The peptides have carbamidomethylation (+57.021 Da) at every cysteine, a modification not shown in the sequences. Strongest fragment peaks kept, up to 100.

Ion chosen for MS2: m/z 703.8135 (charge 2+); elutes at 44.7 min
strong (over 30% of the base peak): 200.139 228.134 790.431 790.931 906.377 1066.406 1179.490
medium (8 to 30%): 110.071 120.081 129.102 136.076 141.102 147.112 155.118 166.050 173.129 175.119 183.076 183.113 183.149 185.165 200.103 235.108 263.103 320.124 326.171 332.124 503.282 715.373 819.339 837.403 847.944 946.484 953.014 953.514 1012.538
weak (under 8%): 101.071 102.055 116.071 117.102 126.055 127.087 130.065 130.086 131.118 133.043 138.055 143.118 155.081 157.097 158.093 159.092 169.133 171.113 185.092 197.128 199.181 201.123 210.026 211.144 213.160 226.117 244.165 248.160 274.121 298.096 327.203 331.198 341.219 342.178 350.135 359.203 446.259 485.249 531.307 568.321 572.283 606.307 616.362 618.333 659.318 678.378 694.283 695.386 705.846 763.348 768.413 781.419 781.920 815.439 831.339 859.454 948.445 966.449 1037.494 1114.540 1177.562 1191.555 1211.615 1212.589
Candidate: NILCSCSSYFR
Assignment confidence: 0.99
Monoisotopic mass: 1405.6119 Da
Residues the ladder does not order: N1-I2, Y9-F10
Fragment ions: a2 at 200.14, b2 at 228.13, y8 at 1066.41, y9 at 1179.49, y7 at 906.38, y1 at 175.12, imm(F) at 120.08, imm(Y) at 136.08, y6 at 819.34, imm(C(cam)) at 133.04, b3 at 341.22, y5 at 659.32, y4 at 572.28, y1-NH3 at 158.09, y3 at 485.25

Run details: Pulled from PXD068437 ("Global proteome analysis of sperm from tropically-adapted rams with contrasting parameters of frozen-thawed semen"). Derived from Ovis aries. Proteins were subjected to digestion with trypsin. The measurements were made on Q Exactive Plus.